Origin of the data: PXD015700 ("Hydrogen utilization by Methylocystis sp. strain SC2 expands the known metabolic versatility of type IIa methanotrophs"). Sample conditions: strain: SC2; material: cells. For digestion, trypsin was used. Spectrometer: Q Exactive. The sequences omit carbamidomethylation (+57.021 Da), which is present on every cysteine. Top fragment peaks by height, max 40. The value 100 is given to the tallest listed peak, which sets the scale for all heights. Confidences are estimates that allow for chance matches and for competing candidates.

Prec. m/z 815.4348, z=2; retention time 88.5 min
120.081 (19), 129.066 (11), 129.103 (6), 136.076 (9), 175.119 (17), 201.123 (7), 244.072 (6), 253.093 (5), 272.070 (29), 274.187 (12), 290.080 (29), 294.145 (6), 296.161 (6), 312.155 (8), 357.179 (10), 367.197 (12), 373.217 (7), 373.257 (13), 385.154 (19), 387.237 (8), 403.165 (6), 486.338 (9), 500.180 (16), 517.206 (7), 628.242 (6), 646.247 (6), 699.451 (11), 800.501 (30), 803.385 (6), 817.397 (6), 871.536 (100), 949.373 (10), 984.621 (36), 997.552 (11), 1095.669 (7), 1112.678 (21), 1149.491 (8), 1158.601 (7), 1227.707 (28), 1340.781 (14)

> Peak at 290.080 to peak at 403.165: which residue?
The difference is 113.085, which corresponds to leucine or isoleucine (L/I), residue mass 113.084.

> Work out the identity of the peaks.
[(175.119, "y1 +R"), (274.187, "y2 +V"), (373.257, "y3 +V"), (486.338, "y4 +L"), (699.451, "y6 +NV"), (800.501, "y7 +T"), (871.536, "y8 +A"), (984.621, "y9 +I"), (1112.678, "y10 +Q"), (1227.707, "y11 +D"), (1340.781, "y12 +L"), (290.080, "b2 +EC"), (403.165, "b3 +L"), (646.247, "b5 +DQ"), (272.070, "b2-H2O"), (385.154, "b3-H2O"), (500.180, "b4-H2O"), (628.242, "b5-H2O"), (357.179, "internal LDQ"), (517.206, "internal CLDQ")]

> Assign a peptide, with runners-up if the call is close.
* ECLDQIATNVLVVR (confident, 99%)

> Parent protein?
CHAD domain-containing protein (F7D13_10525, A0ABX6EI28, Methylocystis rosea), residues 236 to 249; it is shared, with other genes numbering 1.

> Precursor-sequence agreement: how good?
Against the calculated m/z of 815.4351, the error is -0.3 ppm.

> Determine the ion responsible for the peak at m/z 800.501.
For m/z 800.501, the assignment is y7: the last 7 residues (TNVLVVR), charge 1+.